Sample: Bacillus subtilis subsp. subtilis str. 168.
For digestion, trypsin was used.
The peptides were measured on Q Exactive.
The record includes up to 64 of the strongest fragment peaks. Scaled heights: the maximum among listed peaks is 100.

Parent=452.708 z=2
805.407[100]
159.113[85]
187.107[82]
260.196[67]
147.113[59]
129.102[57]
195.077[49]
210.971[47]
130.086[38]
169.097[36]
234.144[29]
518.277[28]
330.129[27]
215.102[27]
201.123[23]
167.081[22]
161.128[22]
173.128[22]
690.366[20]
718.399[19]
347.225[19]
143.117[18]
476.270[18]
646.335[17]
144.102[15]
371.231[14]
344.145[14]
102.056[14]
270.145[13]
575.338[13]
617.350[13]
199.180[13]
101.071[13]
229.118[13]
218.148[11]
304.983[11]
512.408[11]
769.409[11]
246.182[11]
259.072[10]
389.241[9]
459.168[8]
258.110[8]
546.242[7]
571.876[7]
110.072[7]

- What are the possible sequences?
  [-17.0265]-QM[+15.9949]QEELK
How sure: 99%

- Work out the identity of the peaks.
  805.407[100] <n/a>
159.113[85] <n/a>
187.107[82] <n/a>
260.196[67] <y2>
147.113[59] <y1>
129.102[57] <y1-H2O>
195.077[49] <b2-CH4SO>
210.971[47] <n/a>
130.086[38] <y1-NH3>
169.097[36] <n/a>
234.144[29] <n/a>
518.277[28] <y4>
330.129[27] <n/a>
215.102[27] <n/a>
201.123[23] <n/a>
167.081[22] <n/a>
161.128[22] <n/a>
173.128[22] <n/a>
690.366[20] <n/a>
718.399[19] <n/a>
347.225[19] <n/a>
143.117[18] <n/a>
476.270[18] <n/a>
646.335[17] <y5>
144.102[15] <n/a>
371.231[14] <y3-H2O>
344.145[14] <n/a>
102.056[14] <imm. E>
270.145[13] <n/a>
575.338[13] <n/a>
617.350[13] <n/a>
199.180[13] <n/a>
101.071[13] <imm. Q>
229.118[13] <n/a>
218.148[11] <n/a>
304.983[11] <n/a>
512.408[11] <n/a>
769.409[11] <n/a>
246.182[11] <n/a>
259.072[10] <b2>
389.241[9] <y3>
459.168[8] <n/a>
258.110[8] <n/a>
546.242[7] <n/a>
571.876[7] <n/a>
110.072[7] <n/a>

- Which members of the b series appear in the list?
  b2.

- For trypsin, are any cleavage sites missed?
  The peptide contains none.